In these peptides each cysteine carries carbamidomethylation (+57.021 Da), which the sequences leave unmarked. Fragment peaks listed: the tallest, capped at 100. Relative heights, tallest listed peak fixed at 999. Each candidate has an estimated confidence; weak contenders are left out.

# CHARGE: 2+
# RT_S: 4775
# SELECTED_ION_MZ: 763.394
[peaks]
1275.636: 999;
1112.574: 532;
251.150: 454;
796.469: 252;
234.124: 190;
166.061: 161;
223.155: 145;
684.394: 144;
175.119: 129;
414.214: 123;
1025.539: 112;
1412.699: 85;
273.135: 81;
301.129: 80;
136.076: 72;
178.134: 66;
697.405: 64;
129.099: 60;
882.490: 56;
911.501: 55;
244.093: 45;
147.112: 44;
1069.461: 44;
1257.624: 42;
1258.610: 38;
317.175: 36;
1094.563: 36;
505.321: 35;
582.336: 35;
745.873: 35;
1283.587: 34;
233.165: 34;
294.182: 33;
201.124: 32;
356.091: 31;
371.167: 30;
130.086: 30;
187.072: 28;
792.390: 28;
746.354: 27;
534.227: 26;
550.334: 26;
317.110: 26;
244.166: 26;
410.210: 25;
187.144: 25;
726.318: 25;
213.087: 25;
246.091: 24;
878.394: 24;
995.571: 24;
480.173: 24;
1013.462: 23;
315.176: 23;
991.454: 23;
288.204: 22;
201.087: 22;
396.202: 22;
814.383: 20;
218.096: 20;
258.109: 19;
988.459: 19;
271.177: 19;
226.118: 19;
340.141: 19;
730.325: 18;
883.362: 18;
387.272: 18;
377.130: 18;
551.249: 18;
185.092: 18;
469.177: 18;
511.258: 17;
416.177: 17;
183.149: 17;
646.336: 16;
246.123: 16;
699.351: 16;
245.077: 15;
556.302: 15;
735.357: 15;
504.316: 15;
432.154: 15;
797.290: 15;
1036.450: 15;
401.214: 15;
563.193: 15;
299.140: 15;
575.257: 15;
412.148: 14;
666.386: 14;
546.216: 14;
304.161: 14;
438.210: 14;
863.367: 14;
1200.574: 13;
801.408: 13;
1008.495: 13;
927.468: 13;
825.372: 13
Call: LHYSNDVFYVIR 75%; alternatively LHYSNDVFYVLR 20%
Leucine and isoleucine cannot be told apart here.
Observed mass: 1524.773 Da
Fragment assignments for the first candidate:
175.12	y1
288.20	y2
387.27	y3
550.33	y4
697.41	y5
796.47	y6
911.50	y7
1025.54	y8
1112.57	y9
1275.64	y10
1412.70	y11
251.15	b2
414.21	b3
271.18	y2-NH3
1094.56	y9-H2O
1257.62	y10-H2O
1258.61	y10-NH3
396.20	b3-H2O
223.16	a2
273.14	internal HY-CO
301.13	internal HY
317.11	internal SND
410.21	internal VFY
416.18	internal SNDV
480.17	internal YSND
136.08	Y immonium

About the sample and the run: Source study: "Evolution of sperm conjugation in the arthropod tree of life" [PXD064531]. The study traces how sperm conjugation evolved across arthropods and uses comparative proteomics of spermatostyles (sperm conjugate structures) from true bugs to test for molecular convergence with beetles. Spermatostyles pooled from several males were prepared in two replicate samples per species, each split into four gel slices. Conditions of this sample: organism: Cuerna striata; material: spermatostyles (pooled from several males); extract: SDS-PAGE gel slice, in-gel tryptic digest; fraction: gel slice 4. Protease for the digest: trypsin. Source instrument: Orbitrap Fusion Lumos.